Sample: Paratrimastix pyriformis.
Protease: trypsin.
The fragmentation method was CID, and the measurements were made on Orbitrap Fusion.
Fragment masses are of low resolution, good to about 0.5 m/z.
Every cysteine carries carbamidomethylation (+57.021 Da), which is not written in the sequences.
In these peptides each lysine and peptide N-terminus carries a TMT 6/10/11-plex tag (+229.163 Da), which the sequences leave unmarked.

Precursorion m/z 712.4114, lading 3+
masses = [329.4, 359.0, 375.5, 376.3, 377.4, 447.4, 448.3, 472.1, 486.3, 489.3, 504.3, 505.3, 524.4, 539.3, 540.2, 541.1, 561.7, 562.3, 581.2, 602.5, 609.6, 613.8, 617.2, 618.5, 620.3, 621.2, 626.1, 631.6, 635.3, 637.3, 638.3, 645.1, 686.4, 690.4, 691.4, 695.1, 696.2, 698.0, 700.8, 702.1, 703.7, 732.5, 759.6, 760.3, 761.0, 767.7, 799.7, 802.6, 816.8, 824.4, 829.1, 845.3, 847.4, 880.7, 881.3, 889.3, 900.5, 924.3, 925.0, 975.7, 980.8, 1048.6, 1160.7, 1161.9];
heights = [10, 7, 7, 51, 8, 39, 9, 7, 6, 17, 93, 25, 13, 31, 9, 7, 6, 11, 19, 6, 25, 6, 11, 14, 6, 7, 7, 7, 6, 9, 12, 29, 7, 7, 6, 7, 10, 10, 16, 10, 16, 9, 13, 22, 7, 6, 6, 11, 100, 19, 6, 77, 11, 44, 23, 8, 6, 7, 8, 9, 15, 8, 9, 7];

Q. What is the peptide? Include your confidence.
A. VPIPTYFLGADDIGAK (0.99)

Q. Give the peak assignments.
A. b1 (329.4), y1 (376.3), y1+i (377.4), y2 (447.4), y2+i (448.3), y3-H2O (486.3), y3 (504.3), y3+i (505.3), b7^2 (524.4), b3 (539.3), b3+i (540.2), b8^2 (581.2), b9^2 or y10-H2O^2 (609.6), y4 (617.2), y10^2 or b4-H2O (618.5), b10^2 (645.1), y5 (732.5), b12^2 (760.3), b13^2 (816.8), b14^2 (845.3), y6 (847.4), b15^2 (880.7), y8 (975.7), b8 (1160.7), b8+i (1161.9)

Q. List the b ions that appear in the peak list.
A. b1, b3, b7, b8, b10, b12, b13, b14 and b15.

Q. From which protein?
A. G-patch domain protein (PAPYR_7847, A0ABQ8UC12), residues 1766 to 1781.

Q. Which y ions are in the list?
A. y1, y2, y3, y4, y5, y6 and y8.

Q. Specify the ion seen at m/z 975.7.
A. At m/z 975.7 the ion is y8, which denotes the last 8 residues (GADDIGAK), charge 1+.